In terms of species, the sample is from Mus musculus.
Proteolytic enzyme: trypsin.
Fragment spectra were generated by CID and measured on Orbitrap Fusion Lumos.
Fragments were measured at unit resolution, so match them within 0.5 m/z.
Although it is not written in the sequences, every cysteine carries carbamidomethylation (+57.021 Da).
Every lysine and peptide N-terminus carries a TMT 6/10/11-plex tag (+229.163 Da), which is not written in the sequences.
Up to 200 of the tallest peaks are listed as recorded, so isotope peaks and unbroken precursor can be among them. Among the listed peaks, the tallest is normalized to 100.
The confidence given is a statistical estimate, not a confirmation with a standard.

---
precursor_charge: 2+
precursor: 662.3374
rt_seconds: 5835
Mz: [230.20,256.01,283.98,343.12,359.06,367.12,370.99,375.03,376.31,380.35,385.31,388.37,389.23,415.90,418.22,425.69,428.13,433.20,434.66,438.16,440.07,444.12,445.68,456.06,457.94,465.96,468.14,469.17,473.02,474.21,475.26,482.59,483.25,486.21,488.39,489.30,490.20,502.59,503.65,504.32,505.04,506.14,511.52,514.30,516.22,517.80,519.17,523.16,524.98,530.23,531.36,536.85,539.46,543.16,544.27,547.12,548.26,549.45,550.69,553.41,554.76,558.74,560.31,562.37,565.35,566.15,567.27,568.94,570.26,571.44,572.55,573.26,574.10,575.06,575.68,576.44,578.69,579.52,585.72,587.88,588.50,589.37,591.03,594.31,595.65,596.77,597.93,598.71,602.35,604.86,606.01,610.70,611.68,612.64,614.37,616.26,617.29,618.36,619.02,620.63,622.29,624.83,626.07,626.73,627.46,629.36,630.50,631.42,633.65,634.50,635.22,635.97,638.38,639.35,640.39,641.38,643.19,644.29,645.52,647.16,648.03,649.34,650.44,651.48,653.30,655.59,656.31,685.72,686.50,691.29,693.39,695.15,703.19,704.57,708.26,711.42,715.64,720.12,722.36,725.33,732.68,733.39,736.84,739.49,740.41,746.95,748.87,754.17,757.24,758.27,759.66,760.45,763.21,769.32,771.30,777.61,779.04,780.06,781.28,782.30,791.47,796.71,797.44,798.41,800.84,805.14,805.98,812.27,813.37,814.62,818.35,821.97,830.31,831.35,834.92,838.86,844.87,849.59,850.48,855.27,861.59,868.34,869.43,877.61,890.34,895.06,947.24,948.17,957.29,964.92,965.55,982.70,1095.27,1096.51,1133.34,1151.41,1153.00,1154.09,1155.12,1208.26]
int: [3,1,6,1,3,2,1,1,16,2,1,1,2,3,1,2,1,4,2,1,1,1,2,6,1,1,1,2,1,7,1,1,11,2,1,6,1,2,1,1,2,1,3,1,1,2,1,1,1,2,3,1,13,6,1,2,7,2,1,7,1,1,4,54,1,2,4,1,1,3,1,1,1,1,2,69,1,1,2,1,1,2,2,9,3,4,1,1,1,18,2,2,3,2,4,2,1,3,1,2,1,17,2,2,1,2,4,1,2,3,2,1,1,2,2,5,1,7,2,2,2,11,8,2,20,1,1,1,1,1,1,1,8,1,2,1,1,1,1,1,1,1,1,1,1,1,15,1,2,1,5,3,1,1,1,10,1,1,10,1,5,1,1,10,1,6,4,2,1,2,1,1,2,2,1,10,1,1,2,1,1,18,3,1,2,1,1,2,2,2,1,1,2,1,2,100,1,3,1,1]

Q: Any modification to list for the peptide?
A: No modification to report.

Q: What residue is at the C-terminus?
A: Glycine (G)

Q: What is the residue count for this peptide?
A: Number of residues: 9.

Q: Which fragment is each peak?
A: 359.06 y3, 456.06 y4, 483.25 b6^2, 543.16 y5, 544.27 y5+i, 576.44 b7^2, 624.83 b8^2, 653.30 precursor-H2O^2, 781.28 b4, 782.30 b4+i, 868.34 b5, 869.43 b5+i, 957.29 y8, 1151.41 b7

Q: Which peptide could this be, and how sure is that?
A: HWLDSPWPG [0.99]

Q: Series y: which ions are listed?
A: y3, y4, y5 and y8.

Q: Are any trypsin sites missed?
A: Missed cleavages: none.